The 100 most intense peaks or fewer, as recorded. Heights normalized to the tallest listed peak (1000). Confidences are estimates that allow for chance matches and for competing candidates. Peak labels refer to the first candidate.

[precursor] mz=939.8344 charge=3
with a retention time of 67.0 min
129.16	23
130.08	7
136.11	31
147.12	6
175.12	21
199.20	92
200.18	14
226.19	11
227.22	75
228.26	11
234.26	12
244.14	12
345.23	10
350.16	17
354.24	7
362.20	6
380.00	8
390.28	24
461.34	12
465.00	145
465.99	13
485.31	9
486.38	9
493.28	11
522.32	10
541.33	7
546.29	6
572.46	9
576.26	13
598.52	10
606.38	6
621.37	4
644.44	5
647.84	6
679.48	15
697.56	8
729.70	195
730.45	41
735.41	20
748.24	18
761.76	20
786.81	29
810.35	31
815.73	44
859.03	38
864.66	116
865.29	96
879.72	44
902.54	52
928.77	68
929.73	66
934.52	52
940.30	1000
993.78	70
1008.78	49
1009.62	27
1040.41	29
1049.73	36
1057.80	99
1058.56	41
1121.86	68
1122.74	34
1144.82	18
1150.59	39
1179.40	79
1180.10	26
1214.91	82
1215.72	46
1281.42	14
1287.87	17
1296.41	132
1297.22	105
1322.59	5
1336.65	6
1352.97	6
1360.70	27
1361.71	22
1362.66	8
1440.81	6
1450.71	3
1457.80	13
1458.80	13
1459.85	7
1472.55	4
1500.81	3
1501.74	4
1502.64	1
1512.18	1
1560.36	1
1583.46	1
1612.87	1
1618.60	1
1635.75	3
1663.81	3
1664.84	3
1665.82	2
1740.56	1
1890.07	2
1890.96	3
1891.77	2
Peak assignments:
- imm Y, 136.11
- y1+, 175.12
- a2+, 199.20
- b2+, 227.22
- a3+, 362.20
- y6++, 380.00
- b3+, 390.28
- b4+, 461.34
- y8++, 465.00
- y9++, 522.32
- b5+, 576.26
- y5+, 644.44
- y13++, 729.70
- y20+++, 748.24
- y22+++, 810.35
- y15++, 815.73
- y23+++, 864.66
- y16++, 879.72
- y24+++, 902.54
- y8+, 928.77
- y18++, 993.78
- y19++, 1057.80
- y20++, 1121.86
- y21++, 1179.40
- y22++, 1214.91
- y23++, 1296.41
- b24++, 1322.59
- y24++, 1352.97
- b12+, 1360.70
- b12+ isotope, 1361.71
- y13-NH3+, 1440.81
- y13+, 1457.80
- y13+ isotope, 1458.80
- b17+, 1890.07
Sequence: LIYADKQEVQGDGPFLDGINVTIRR
Certainty: 99%
Not ruled out: n/a
Modified residues: none | Monoisotopic mass: 2816.4821 Da | Precursor mass error: -0.3 ppm | Matched intensity: 43% | Cleavages seen: 15 of 24 | Source protein: Ubiquitin-protein ligase E3C (UBE3C, Q15386) | Order taken from the database: E8-V9, G11-D12, G13-L16, G18-I19, V21-R24

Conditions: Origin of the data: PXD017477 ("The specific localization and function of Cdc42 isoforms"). Sample origin: Homo sapiens. Conditions of this sample: strain: HEK; material: cell lysate; extract: GFP-Trap immunoprecipitation, on-bead trypsin/LysC digest; time: 2 days after transfection. The protease used was trypsin. Fragmentation: HCD; instrument: Orbitrap Fusion. Expect fragment mass errors of up to 0.5 m/z.